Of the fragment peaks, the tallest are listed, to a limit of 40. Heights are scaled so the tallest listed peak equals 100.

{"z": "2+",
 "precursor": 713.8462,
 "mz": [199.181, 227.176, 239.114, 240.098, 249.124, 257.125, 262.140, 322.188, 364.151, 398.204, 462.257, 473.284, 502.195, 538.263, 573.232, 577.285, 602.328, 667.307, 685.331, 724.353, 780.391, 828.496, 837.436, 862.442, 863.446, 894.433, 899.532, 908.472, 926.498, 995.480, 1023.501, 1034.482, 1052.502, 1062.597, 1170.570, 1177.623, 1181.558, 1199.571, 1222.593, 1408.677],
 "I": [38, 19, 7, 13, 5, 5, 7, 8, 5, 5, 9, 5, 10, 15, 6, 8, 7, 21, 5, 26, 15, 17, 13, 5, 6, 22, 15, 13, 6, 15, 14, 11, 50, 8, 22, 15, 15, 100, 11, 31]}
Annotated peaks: 262.140 = y2+ +DK, 462.257 = y4+ +SL, 577.285 = y5+ +D, 724.353 = y6+ +F, 837.436 = y7+ +I, 908.472 = y8+ +A, 1023.501 = y9+ +D, 1170.570 = y10+ +F, 257.125 = b2+ +QQ, 239.114 = b2-H2O+, 240.098 = b2-NH3+, 502.195 = b4-NH3+, 573.232 = b5-NH3+, 685.331 = b6-H2O+
Suggested sequence: QQFDAIFDSLDK (confidence 99%)
Elemental formula: C64H95N15O22
Explained intensity: 25%
Cleavages seen: 8 of 11
Protein match: EH domain-containing and endocytosis protein 1 (EDE1, P34216)
Protein positions: 279-290
Organism: Saccharomyces cerevisiae
Neutral mass: 1425.678 Da
Order taken from the database: S9-L10, D11-K12

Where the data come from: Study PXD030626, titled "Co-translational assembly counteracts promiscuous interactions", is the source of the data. organism=Saccharomyces cerevisiae. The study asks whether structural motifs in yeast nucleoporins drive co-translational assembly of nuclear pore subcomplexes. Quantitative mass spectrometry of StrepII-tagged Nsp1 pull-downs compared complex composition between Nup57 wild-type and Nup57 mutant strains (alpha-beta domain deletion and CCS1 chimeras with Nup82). Proteolysis was carried out with trypsin. Instrument = Orbitrap Fusion Lumos. Where isotope peaks gave a fragment's charge, it was converted to its singly charged m/z.